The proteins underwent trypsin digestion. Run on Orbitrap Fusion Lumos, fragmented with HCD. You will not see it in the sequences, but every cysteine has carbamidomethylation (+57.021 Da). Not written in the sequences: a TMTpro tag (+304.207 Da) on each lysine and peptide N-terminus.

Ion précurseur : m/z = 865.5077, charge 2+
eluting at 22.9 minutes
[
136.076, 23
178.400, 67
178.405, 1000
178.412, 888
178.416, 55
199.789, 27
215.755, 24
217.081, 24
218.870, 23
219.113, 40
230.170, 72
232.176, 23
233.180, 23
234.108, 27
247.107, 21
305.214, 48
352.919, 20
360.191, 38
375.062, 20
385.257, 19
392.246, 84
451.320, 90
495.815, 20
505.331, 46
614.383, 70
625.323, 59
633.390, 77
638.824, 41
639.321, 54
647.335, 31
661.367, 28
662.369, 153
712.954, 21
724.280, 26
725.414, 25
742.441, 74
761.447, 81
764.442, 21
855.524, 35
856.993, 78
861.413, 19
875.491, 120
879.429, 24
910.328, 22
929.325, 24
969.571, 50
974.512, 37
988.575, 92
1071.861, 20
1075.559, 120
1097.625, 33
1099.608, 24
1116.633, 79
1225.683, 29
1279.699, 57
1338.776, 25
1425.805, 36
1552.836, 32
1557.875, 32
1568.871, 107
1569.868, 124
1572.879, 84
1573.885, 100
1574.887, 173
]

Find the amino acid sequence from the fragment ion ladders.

With a charge of 2+, the precursor at m/z 865.5077 amounts to 1729.001 Da as a neutral molecule.

In the y series, reading runs from the C-terminus and begins at water plus a proton (19.018):
y1 451.320: +432.302 = K(+304.21)
y2 614.383: +163.063 = Y
y3 742.441: +128.058 = Q
y4 855.524: +113.083 = L/I
y5 969.571: +114.047 = N
y6 1097.625: +128.054 = Q
y7 1225.683: +128.058 = Q
y8 1338.776: +113.093 = L/I
From the last y ion up to MH+: 391.23 = S with the terminal +304.21

In the b series, reading runs from the N-terminus and begins at a proton (1.007):
b1 392.246: +391.239 = S with the terminal +304.21
b2 505.331: +113.085 = L/I
b3 633.390: +128.059 = Q
b4 761.447: +128.057 = Q
b5 875.491: +114.044 = N
b6 988.575: +113.084 = L/I
b7 1116.633: +128.058 = Q
b8 1279.699: +163.066 = Y
Between the last b ion and the whole peptide (MH+ - H2O): 432.30 = K(+304.21)

SIQQNIQYK matches; calculated mass 1729.002 Da. The mass differences alone cannot distinguish L from I.

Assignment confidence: confident, 99%
Annotated peaks: 875.491 is b5; 988.575 is b6; 451.320 is y1; 392.246 is b1; 761.447 is b4; 1116.633 is b7; 856.993 is precursor-NH3^2+; 633.390 is b3; 742.441 is y3; 614.383 is y2; 1279.699 is b8; 969.571 is y5; 305.214 is tag ion; 505.331 is b2; 855.524 is y4; 1097.625 is y6; 1225.683 is y7; 725.414 is y3-NH3; 1338.776 is y8; 1099.608 is b7-NH3; 136.076 is immonium Y